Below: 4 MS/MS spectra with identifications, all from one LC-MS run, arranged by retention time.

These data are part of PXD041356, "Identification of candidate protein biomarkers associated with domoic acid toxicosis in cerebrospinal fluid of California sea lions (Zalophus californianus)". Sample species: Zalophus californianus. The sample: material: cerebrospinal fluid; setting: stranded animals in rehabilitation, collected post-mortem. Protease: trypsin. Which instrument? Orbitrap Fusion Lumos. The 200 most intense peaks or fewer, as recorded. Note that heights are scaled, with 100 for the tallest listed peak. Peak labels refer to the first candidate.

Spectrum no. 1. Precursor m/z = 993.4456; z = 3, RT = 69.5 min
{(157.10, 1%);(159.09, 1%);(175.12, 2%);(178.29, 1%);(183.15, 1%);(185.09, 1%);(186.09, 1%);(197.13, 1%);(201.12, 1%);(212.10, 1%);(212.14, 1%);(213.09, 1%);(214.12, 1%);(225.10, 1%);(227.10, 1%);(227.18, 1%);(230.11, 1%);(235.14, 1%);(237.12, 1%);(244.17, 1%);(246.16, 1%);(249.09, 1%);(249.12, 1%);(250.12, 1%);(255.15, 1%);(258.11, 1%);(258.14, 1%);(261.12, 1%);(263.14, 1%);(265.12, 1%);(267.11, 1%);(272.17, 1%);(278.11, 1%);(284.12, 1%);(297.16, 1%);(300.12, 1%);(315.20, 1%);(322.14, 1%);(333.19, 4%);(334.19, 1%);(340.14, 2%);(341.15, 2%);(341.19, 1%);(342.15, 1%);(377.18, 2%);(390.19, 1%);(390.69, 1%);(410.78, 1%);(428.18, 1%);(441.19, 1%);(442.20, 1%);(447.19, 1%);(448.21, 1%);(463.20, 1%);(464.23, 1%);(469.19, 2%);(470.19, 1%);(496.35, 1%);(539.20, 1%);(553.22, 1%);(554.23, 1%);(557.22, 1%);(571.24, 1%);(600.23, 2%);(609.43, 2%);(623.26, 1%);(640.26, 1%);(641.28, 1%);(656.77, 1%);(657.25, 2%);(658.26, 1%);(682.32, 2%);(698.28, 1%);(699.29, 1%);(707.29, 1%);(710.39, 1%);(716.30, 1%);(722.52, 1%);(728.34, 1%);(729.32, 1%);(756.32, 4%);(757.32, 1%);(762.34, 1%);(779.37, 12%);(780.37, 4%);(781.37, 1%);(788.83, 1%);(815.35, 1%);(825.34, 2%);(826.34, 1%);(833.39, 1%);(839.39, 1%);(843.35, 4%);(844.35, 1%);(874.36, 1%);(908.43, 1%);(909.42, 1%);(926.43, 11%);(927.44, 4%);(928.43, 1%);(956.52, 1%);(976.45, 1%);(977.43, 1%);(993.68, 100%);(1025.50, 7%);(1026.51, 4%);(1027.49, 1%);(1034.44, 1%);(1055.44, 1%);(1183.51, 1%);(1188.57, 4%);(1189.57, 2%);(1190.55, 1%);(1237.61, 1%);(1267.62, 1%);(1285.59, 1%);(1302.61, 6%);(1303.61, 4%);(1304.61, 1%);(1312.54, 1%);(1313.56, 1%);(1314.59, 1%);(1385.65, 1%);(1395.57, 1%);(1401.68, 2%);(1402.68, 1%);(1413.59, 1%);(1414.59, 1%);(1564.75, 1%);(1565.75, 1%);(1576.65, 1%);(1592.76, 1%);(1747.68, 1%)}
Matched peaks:
* 157.10 = internal-GV
* 175.12 = y1
* 185.09 = internal-SP
* 213.09 = internal-PD
* 214.12 = internal-VN
* 230.11 = internal-QE-CO
* 235.14 = internal-YV-CO
* 237.12 = internal-TY-CO
* 246.16 = y2
* 250.12 = internal-NY-CO
* 258.11 = internal-QE
* 263.14 = internal-YV
* 265.12 = internal-TY
* 278.11 = internal-NY
* 300.12 = internal-SPD
* 322.14 = b3-H2O
* 333.19 = y3
* 334.19 = y3 iso1
* 340.14 = b3
* 341.15 = internal-PDQ
* 342.15 = internal-PDQ iso1
* 377.18 = internal-YVN
* 390.19 = y7++
* 390.69 = y7++ iso1
* 428.18 = internal-SPDQ
* 447.19 = internal-PSFD
* 448.21 = y4
* 469.19 = b4
* 470.19 = internal-PDQE
* 600.23 = b5
* 656.77 = b12++
* 657.25 = b6
* 658.26 = b6 iso1
* 682.32 = y6
* 698.28 = b13-H2O++
* 707.29 = b13++
* 756.32 = b7
* 757.32 = b7 iso1
* 762.34 = y7-NH3
* 779.37 = y7
* 780.37 = y7 iso1
* 781.37 = y7 iso2
* 788.83 = b14++
* 825.34 = b8-H2O
* 826.34 = b8-H2O iso1
* 833.39 = y14++
* 843.35 = b8
* 844.35 = b8 iso1
* 908.43 = y8-H2O
* 909.42 = y8-NH3
* 926.43 = y8
* 927.44 = y8 iso1
* 928.43 = y8 iso2
* 1025.50 = y9
* 1026.51 = y9 iso1
* 1055.44 = b10
* 1183.51 = b11
* 1188.57 = y10
* 1189.57 = y10 iso1
* 1285.59 = y11-NH3
* 1302.61 = y11
* 1303.61 = y11 iso1
* 1304.61 = y11 iso2
* 1312.54 = b12
* 1395.57 = b13-H2O
* 1401.68 = y12
* 1402.68 = y12 iso1
* 1413.59 = b13
* 1414.59 = b13 iso1
* 1564.75 = y13
* 1565.75 = y13 iso1
* 1576.65 = b14
Best hit: AMHEMGVSPDQETYVNYVFPSFDSAR picked at isotope +1
Estimated probability: 99%

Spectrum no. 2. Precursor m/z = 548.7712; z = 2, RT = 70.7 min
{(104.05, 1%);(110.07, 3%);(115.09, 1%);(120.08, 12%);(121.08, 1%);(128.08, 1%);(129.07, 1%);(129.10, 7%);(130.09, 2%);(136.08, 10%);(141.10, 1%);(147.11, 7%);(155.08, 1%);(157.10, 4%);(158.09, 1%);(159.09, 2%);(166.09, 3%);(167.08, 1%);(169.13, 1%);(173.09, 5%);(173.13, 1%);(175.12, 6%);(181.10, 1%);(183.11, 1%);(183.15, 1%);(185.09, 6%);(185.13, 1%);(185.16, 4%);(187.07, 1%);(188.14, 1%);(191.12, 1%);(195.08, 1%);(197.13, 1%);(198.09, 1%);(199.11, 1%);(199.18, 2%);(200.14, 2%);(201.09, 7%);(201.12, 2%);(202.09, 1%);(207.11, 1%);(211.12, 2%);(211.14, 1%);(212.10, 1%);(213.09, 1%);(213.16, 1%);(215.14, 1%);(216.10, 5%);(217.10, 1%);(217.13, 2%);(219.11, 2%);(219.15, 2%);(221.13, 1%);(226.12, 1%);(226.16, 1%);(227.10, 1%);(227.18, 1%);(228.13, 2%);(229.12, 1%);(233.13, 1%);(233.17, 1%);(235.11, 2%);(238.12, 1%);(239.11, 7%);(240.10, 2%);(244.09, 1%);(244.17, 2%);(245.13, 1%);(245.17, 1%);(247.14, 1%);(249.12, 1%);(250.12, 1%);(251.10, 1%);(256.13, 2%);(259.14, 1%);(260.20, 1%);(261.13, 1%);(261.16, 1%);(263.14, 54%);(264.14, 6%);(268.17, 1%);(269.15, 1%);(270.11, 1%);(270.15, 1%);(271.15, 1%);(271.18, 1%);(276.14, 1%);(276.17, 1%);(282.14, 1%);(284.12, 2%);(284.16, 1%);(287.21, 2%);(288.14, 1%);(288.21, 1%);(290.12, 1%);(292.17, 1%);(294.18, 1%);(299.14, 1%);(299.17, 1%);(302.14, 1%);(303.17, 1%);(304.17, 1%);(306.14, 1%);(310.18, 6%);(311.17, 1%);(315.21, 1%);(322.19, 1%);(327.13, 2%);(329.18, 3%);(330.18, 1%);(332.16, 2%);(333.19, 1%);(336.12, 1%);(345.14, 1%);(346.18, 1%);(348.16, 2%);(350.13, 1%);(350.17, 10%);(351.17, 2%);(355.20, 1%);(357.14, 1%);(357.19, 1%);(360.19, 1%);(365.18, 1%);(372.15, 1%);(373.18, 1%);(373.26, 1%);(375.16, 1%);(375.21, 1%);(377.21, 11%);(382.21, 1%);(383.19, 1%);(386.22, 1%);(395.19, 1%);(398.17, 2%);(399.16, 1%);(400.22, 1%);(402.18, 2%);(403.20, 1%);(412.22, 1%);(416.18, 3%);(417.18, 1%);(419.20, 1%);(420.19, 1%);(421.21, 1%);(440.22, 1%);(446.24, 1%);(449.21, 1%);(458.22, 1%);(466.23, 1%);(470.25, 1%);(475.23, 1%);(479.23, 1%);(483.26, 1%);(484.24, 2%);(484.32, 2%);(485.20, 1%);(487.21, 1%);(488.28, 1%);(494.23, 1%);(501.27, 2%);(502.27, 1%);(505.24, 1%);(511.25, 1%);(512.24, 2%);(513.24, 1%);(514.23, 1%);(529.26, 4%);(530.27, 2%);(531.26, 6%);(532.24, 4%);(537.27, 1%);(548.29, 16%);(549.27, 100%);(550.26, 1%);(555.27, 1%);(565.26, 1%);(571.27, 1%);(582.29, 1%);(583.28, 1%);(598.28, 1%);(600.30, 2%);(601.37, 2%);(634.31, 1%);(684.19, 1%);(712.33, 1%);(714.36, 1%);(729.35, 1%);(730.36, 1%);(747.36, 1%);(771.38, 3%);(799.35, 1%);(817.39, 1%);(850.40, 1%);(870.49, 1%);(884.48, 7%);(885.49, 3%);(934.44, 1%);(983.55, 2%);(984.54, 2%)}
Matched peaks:
* 120.08 = imm F
* 121.08 = imm F iso1
* 166.09 = y1
* 173.09 = a2
* 201.09 = b2
* 202.09 = b2 iso1
* 245.13 = y2-H2O
* 263.14 = y2
* 264.14 = y2 iso1
* 284.12 = b3-H2O
* 288.14 = internal-AFS-H2O
* 299.17 = internal-NIA
* 302.14 = b3
* 306.14 = internal-AFS
* 311.17 = internal-TNI-H2O
* 327.13 = internal-ETN-H2O
* 329.18 = internal-TNI
* 330.18 = internal-TNI iso1
* 332.16 = y3-H2O
* 345.14 = internal-ETN
* 350.17 = y3
* 351.17 = y3 iso1
* 398.17 = b4-H2O
* 400.22 = internal-TNIA
* 416.18 = b4
* 417.18 = b4 iso1
* 446.24 = internal-NIAF
* 458.22 = internal-ETNI
* 479.23 = y4-H2O
* 501.27 = a5
* 502.27 = a5 iso1
* 511.25 = b5-H2O
* 512.24 = b5-NH3
* 529.26 = b5
* 530.27 = b5 iso1
* 582.29 = b6-H2O
* 583.28 = b6-NH3
* 600.30 = b6
* 729.35 = b7-H2O
* 747.36 = b7
Best hit: AETNIAFSPF
Estimated probability: 99%

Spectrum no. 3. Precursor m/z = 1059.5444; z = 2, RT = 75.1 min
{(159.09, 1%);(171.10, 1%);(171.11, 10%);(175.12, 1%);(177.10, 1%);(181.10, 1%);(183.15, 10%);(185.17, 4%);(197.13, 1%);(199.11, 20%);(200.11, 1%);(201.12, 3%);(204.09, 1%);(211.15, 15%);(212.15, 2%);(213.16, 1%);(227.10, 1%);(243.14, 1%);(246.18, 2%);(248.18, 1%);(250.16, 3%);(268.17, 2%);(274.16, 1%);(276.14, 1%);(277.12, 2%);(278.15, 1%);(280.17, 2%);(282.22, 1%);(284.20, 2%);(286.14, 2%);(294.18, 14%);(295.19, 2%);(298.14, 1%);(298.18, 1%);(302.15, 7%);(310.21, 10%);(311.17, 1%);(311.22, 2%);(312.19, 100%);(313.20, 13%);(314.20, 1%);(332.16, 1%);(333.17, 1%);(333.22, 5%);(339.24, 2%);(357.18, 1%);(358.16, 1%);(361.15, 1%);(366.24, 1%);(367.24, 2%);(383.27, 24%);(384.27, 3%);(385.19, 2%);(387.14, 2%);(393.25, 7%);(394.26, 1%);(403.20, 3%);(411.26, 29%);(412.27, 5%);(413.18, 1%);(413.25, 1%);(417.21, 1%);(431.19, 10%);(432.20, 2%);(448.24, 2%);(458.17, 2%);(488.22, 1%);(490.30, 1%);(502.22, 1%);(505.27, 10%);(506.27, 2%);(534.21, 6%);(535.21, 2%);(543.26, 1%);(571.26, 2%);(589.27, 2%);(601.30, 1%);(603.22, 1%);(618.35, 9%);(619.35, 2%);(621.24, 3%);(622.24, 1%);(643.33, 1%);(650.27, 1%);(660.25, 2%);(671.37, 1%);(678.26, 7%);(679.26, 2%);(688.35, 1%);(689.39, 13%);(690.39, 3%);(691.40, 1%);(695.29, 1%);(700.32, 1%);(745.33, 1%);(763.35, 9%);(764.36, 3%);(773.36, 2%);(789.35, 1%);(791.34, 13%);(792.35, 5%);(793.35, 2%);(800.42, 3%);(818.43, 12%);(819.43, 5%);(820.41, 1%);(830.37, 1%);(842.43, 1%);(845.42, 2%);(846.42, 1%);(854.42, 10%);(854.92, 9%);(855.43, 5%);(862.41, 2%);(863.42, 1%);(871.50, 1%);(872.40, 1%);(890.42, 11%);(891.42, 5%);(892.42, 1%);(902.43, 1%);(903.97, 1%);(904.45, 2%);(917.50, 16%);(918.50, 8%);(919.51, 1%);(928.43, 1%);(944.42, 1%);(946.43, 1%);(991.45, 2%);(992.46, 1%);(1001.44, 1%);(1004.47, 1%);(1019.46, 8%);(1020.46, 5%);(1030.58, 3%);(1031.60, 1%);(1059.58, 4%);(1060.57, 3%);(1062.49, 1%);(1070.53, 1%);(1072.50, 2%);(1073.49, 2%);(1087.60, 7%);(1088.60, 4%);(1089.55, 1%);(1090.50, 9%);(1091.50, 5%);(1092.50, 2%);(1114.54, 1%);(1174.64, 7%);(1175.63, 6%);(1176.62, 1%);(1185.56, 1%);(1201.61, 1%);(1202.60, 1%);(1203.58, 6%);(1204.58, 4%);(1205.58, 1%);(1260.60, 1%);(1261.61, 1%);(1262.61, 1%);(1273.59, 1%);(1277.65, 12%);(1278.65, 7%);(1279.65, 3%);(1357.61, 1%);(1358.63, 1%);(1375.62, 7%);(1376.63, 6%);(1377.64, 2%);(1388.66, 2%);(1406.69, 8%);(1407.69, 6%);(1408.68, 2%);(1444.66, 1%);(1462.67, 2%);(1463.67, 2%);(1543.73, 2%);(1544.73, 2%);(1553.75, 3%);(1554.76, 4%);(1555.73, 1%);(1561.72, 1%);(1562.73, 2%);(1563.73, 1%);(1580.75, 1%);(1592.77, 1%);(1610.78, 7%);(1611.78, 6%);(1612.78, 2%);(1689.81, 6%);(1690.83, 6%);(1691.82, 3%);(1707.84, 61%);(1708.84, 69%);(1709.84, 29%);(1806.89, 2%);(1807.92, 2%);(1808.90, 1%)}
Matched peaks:
* 171.11 = a2
* 181.10 = b2-H2O
* 183.15 = internal-PL-CO
* 185.17 = internal-LV-CO
* 197.13 = internal-VP
* 199.11 = b2
* 200.11 = b2 iso1
* 211.15 = internal-PL
* 212.15 = internal-PL iso1
* 213.16 = internal-LV
* 246.18 = y2
* 277.12 = internal-FE
* 284.20 = a3
* 286.14 = internal-LGD
* 294.18 = b3-H2O
* 295.19 = b3-H2O iso1
* 302.15 = internal-PGF
* 310.21 = internal-PLV
* 311.22 = internal-PLV iso1
* 312.19 = b3
* 313.20 = b3 iso1
* 333.22 = y3
* 357.18 = internal-ALGD
* 361.15 = internal-CSGI
* 367.24 = internal-LVPG
* 383.27 = a4
* 384.27 = a4 iso1
* 393.25 = b4-H2O
* 394.26 = b4-H2O iso1
* 411.26 = b4
* 412.27 = b4 iso1
* 431.19 = internal-PGFE
* 432.20 = internal-PGFE iso1
* 448.24 = y4
* 490.30 = b5-H2O
* 505.27 = y5
* 506.27 = y5 iso1
* 534.21 = internal-PGFEC
* 535.21 = internal-PGFEC iso1
* 618.35 = y6
* 619.35 = y6 iso1
* 621.24 = internal-PGFECS
* 622.24 = internal-PGFECS iso1
* 671.37 = y7-H2O
* 689.39 = y7
* 690.39 = y7 iso1
* 691.40 = y7 iso2
* 800.42 = y8-H2O
* 818.43 = y8
* 819.43 = y8 iso1
* 854.42 = y17++
* 854.92 = y17++ iso1
* 855.43 = y17++ iso2
* 917.50 = y9
* 918.50 = y9 iso1
* 919.51 = y9 iso2
* 1030.58 = y10
* 1087.60 = y11
* 1088.60 = y11 iso1
* 1174.64 = y12
* 1175.63 = y12 iso1
* 1201.61 = b12
* 1277.65 = y13
* 1278.65 = y13 iso1
* 1279.65 = y13 iso2
* 1406.69 = y14
* 1407.69 = y14 iso1
* 1553.75 = y15
* 1554.76 = y15 iso1
* 1592.77 = y16-H2O
* 1610.78 = y16
* 1611.78 = y16 iso1
* 1612.78 = y16 iso2
* 1689.81 = y17-H2O
* 1690.83 = y17-H2O iso1
* 1691.82 = y17-H2O iso2
* 1707.84 = y17
* 1708.84 = y17 iso1
* 1709.84 = y17 iso2
* 1806.89 = y18
Best hit: TPLVPGFECSGIVEALGDSVK
Estimated probability: 99%

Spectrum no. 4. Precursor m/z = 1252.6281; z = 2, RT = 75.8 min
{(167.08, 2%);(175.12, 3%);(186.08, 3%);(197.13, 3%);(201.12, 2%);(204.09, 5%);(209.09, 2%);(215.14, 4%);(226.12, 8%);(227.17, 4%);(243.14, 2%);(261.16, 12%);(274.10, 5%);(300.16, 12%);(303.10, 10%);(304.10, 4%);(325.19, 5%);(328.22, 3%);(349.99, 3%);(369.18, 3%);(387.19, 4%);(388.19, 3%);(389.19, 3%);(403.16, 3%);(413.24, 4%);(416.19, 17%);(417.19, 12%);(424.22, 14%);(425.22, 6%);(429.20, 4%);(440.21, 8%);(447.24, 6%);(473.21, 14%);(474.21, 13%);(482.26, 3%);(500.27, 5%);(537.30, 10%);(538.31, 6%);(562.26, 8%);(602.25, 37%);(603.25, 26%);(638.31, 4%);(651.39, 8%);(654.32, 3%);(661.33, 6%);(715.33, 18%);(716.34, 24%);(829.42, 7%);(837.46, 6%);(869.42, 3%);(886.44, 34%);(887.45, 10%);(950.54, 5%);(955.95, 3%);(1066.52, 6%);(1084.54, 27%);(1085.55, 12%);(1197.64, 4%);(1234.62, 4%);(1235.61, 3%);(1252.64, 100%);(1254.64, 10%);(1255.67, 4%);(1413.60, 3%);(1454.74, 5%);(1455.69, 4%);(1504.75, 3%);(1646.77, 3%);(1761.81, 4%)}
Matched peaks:
* 261.16 = y2
* 274.10 = b3
* 300.16 = internal-EGL
* 325.19 = internal-PQV
* 328.22 = internal-TLL
* 369.18 = b4-H2O
* 387.19 = b4
* 403.16 = internal-LEC[Carbamidomethyl]
* 424.22 = internal-PTPQ
* 425.22 = internal-PTPQ iso1
* 440.21 = internal-PQVD
* 447.24 = y3
* 482.26 = b5-H2O
* 500.27 = b5
* 562.26 = y4
* 638.31 = internal-PTPQVD
* 661.33 = y5
* 869.42 = y7-NH3
* 886.44 = y7
* 887.45 = y7 iso1
* 1084.54 = y9
* 1085.55 = y9 iso1
* 1254.64 = y11
Best hit: GDTLLLEC[Carbamidomethyl]FAEGLPTPQVDWNK picked at isotope +1
Estimated probability: 90%